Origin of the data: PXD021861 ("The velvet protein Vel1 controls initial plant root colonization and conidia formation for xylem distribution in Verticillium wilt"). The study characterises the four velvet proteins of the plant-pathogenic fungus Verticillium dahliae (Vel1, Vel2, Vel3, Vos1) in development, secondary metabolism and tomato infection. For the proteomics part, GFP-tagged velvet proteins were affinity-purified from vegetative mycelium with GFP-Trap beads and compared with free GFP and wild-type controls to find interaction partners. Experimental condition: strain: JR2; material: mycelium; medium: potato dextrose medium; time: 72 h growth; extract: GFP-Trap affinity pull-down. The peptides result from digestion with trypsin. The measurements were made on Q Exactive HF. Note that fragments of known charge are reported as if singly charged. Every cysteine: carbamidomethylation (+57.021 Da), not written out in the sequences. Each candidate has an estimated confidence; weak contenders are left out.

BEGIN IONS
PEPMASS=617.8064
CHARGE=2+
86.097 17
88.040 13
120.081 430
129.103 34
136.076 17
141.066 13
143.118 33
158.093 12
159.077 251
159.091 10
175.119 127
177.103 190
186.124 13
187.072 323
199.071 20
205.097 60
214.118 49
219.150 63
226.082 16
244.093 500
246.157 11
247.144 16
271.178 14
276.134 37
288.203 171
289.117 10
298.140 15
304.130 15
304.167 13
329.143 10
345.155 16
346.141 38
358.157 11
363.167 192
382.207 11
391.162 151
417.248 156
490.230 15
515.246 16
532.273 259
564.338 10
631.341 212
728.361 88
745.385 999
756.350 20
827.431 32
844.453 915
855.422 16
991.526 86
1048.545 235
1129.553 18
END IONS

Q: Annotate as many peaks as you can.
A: y6 745.39 | y7 844.45 | b3 244.09 | imm F 120.08 | b2 187.07 | y4 532.27 | a2 159.08 | y9 1048.55 | y5 631.34 | a4 363.17 | int. GF-CO 177.10 | y2 288.20 | y3 417.25 | b4 391.16 | y1 175.12 | y6-NH3 728.36 | y8 991.53 | int. FV-CO 219.15 | int. GF 205.10 | int. VN 214.12 | int. AGF 276.13 | y7-NH3 827.43 | imm L/I 86.10 | y4-NH3 515.25 | int. FV 247.14 | b3-H2O 226.08 | b5 490.23 | y2-NH3 271.18 | a1 88.04 | int. GFV 304.17 | int. VN-CO 186.12 | y1-NH3 158.09 | int. NVD 329.14

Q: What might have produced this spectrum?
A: DAGFVNVDELR, 99%

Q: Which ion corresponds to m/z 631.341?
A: m/z 631.341 represents y5, namely the last 5 residues (VDELR), charge 1+.

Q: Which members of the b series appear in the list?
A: b2, b3, b4 and b5.

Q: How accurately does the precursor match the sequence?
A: By calculation the m/z is 617.8068, which means an error of -0.6 ppm.